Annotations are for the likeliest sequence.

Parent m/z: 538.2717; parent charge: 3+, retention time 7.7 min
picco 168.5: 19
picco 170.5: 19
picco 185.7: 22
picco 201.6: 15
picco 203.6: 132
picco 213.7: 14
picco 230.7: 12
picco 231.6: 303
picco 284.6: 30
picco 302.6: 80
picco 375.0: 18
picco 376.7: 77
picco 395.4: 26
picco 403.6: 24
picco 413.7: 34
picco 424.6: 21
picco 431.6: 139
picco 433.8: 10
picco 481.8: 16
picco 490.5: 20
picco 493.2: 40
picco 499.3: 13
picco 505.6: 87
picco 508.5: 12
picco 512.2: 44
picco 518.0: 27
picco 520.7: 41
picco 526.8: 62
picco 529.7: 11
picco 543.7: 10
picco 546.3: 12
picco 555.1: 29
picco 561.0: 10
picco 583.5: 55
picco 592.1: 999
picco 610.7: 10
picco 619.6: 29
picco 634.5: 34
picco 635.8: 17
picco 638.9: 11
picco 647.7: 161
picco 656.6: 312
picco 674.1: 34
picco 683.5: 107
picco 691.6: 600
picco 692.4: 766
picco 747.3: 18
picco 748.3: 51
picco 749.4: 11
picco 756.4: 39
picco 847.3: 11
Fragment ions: 376.7 is y1 +K(tmt); 505.6 is y2 +E; 493.2 is y6++; 592.1 is y8++ +PT; 656.6 is y9++ +E; 231.6 is b2 +TE; 302.6 is b3 +A; 431.6 is b4 +E; 490.5 is b9++; 555.1 is b10++ +E; 619.6 is b11++ +E; 647.7 is y9-H2O++; 284.6 is b3-H2O; 413.7 is b4-H2O; 403.6 is a4
Possible peptides: {"TEAEPTHVNEEK(tmt)": "99%"}
Modified residues: a TMT 6/10/11-plex tag on K12 | Formula: C65[13C]4H110N17[15N]O26 | Calculated monoisotopic mass: 1611.7943 Da | Precursor mass error: -0.6 ppm | Matched intensity: 50% | Bonds covered: 7 of 11 | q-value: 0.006 | Protein match: A-kinase anchor protein 12 (AKAP12, Q02952) | Position in protein: 1346-1357 | Species: Homo sapiens

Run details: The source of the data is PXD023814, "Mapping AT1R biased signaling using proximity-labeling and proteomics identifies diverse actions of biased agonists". Sampled organism(s): Homo sapiens. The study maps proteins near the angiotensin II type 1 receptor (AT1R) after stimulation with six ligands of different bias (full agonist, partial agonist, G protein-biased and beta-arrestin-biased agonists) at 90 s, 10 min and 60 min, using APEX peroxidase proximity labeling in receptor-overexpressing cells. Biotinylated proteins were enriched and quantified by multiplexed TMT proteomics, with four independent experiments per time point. Recorded for this sample: material: cells (streptavidin-enriched proximity-labeled proteins); genotype: doxycycline-inducible AT1R-APEX overexpression; extract: biotin-streptavidin enrichment; method: TMT multiplexed labeling, Orbitrap. The protein sample was treated with trypsin for digestion. Fragmentation: CID. Expect fragment mass errors of up to 0.5 m/z.